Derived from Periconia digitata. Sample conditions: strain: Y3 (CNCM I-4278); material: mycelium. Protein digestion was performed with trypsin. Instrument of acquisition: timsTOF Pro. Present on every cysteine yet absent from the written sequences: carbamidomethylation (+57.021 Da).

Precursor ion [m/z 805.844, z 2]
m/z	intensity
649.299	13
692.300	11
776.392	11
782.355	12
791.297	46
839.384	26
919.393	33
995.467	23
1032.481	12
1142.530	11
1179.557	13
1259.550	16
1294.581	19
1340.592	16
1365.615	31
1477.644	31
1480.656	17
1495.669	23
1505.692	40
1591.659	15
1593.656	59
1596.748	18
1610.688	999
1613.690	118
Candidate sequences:
* NMADFIKPEYMHN(deam), 90%
Elemental formula: C71H103N17O22S2; Intensity explained: 75%; From protein: Cytochrome c oxidase subunit 4, mitochondrial (PDIGIT_LOCUS7793, A0A9W4UHC9); Location: 191-203; Organism: Periconia digitata; Measured neutral mass: 1609.673 Da; Order not fixed by the main ion series: N1-M2, P8-M11
Ions assigned: 791.297: y6 | 919.393: y7 | 1032.481: y8 | 1179.557: y9 | 1294.581: y10 | 1365.615: y11 | 692.300: b6 | 1340.592: b11 | 1477.644: b12 | 1610.688: prec